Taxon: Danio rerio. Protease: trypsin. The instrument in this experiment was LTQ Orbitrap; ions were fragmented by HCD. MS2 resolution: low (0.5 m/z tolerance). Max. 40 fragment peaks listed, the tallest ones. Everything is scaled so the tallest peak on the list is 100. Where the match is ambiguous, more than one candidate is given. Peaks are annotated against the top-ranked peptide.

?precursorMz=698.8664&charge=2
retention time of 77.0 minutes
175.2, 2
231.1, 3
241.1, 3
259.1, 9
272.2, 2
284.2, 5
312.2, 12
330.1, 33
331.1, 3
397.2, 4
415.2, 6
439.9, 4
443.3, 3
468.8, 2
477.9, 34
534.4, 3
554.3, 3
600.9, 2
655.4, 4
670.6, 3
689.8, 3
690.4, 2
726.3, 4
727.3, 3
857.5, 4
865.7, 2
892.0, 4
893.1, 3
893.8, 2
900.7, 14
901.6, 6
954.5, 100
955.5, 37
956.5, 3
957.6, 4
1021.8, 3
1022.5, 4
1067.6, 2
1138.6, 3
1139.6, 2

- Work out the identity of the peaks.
  y1 = 175.2 | a2 = 231.1 | b2-H2O = 241.1 | b2 = 259.1 | y2 = 272.2 | b3-H2O = 312.2 | b3 = 330.1 | a4 = 415.2 | b4 = 443.3 | y9-H2O++ = 468.8 | y9++ = 477.9 | y10++ = 534.4 | y5 = 554.3 | y6 = 655.4 | y7 = 726.3 | y8 = 857.5 | y9 = 954.5 | y9 13C = 955.5 | y10 = 1067.6 | y11 = 1138.6 | y11 13C = 1139.6

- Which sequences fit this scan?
  EEAIPMATGPKPR (prob. 99%)